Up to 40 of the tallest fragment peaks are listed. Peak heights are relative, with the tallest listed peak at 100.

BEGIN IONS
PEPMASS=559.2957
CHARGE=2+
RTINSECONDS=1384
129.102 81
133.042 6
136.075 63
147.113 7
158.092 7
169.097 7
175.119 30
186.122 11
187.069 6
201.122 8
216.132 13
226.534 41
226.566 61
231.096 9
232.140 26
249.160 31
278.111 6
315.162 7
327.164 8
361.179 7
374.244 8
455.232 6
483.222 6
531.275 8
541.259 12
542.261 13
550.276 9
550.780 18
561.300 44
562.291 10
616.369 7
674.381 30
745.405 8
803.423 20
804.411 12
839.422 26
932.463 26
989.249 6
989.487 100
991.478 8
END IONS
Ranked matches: {"KGEEISIEGR": "secure, 99%"}
Mods: none | Chemical formula: C46H80N14O18 | Monoisotopic mass: 1116.5775 Da | Mass error: -0.6 ppm | Matched intensity: 43% | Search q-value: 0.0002 | Measured neutral mass: 1116.577 Da | Order not fixed by the main ion series: S6-I7
Peaks accounted for:
* 175.119 = y_1
* 232.140 = y_2
* 361.179 = y_3
* 561.300 = y_5
* 674.381 = y_6
* 803.423 = y_7
* 932.463 = y_8
* 989.487 = y_9
* 186.122 = b_2
* 315.162 = b_3
* 158.092 = y_1-NH3
* 169.097 = b_2-NH3
* 550.780 = precursor-NH3^2
* 187.069 = int. GE
* 201.122 = int. IS

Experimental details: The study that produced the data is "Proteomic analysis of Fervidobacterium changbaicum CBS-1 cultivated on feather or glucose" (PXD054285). The biological source of the sample is Fervidobacterium changbaicum. Conditions of this sample: strain: CBS-1; genome: CP026721. The protease used was trypsin. The measurements were made on Orbitrap Exploris 480.